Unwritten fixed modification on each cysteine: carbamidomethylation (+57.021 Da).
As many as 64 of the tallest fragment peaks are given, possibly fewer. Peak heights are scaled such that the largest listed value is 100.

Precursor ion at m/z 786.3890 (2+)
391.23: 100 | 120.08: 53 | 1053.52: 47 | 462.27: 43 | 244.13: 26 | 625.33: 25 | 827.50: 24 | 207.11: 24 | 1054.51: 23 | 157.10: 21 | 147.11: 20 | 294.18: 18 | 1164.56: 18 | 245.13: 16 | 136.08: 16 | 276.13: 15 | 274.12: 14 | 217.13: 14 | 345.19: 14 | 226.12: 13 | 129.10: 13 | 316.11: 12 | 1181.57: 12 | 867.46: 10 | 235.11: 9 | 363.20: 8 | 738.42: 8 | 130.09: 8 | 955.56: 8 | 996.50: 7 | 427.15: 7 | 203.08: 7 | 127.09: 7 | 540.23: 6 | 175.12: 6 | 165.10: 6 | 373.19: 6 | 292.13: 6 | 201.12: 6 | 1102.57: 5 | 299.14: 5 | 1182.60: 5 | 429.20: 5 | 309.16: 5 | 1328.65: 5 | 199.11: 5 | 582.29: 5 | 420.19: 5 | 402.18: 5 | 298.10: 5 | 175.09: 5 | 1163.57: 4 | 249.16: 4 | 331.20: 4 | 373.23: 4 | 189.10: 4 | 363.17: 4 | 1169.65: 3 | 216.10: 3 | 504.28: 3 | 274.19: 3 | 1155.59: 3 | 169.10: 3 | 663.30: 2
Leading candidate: VGSFQGEEIYAPFK
Confidence: 99%
Molecular formula: C74H106N16O22; Theoretical neutral mass: 1570.7668 Da; Intensity explained: 76%; Backbone bonds with an ion: 12 of 13; Neutral mass: 1570.763 Da
Matched peaks:
- imm F, 120.08
- a2, 129.10
- y1-NH3, 130.09
- imm Y, 136.08
- y1, 147.11
- b2, 157.10
- internal AP, 169.10
- internal SF-CO, 207.11
- internal PF-CO, 217.13
- b3-H2O, 226.12
- internal SF, 235.11
- b3, 244.13
- internal PF, 245.13
- internal GSF-H2O, 274.12
- internal FQ, 276.13
- internal GSF, 292.13
- y2, 294.18
- internal GEE-H2O, 298.10
- internal GEE, 316.11
- internal SFQ, 363.17
- b4-H2O, 373.19
- y3, 391.23
- internal GSFQ, 420.19
- y4, 462.27
- y10-H2O²⁺, 582.29
- y5, 625.33
- y6, 738.42
- y7, 867.46
- y8, 996.50
- y9, 1053.52
- y10-H2O, 1163.57
- y10-NH3, 1164.56
- y10, 1181.57
- y11, 1328.65

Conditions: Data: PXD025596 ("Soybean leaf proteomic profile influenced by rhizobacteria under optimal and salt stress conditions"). The origin of the sample is Glycine max. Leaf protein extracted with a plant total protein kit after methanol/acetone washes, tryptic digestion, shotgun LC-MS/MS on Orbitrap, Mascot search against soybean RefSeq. The digest was prepared with trypsin. MS/MS acquired on Q Exactive HF.